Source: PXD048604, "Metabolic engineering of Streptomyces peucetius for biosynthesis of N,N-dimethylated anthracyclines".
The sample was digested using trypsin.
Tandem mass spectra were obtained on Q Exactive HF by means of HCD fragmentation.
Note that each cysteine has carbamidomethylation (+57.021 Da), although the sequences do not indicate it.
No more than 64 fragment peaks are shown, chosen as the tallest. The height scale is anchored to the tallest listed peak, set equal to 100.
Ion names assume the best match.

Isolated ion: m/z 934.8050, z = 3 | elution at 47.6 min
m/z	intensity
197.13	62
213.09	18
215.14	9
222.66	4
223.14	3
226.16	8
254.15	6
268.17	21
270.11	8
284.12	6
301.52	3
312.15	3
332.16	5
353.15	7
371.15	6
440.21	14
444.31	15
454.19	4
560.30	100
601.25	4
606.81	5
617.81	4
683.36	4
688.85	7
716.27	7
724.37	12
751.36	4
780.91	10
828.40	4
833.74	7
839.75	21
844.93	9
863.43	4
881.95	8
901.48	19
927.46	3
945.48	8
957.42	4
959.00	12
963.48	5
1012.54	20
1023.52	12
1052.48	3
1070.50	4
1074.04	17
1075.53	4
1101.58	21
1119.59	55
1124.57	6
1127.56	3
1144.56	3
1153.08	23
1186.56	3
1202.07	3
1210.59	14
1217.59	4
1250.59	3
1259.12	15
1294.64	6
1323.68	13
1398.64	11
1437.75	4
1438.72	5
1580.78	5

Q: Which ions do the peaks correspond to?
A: 444.31 y(3) +LRR, 222.66 y(3)^2, 1119.59 y(9), 560.30 y(9)^2, 617.81 y(10)^2 +D, 688.85 y(12)^2 +AA, 724.37 y(13)^2 +A, 780.91 y(14)^2 +L, 844.93 y(15)^2 +Q, 901.48 y(16)^2 +L, 959.00 y(17)^2 +D, 1023.52 y(18)^2 +E, 1074.04 y(19)^2 +T, 1124.57 y(20)^2 +T, 1153.08 y(21)^2 +G, 1210.59 y(22)^2 +D, 1259.12 y(23)^2 +P, 839.75 y(23)^3, 1294.64 y(24)^2 +A, 863.43 y(24)^3, 215.14 b(2) +IT, 1101.58 y(9)-H2O, 1217.59 y(10)-NH3, 1144.56 y(21)-NH3^2, 1202.07 y(22)-NH3^2, 197.13 b(2)-H2O, 268.17 b(3)-H2O, 213.09 internal PD, 270.11 internal PDG, 284.12 internal APD, 371.15 internal PDGT, 601.25 internal PDGTTE

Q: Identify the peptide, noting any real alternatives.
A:
- ITAPDGTTEDLQLAAADPTYAQDLRR (prob. 0.99)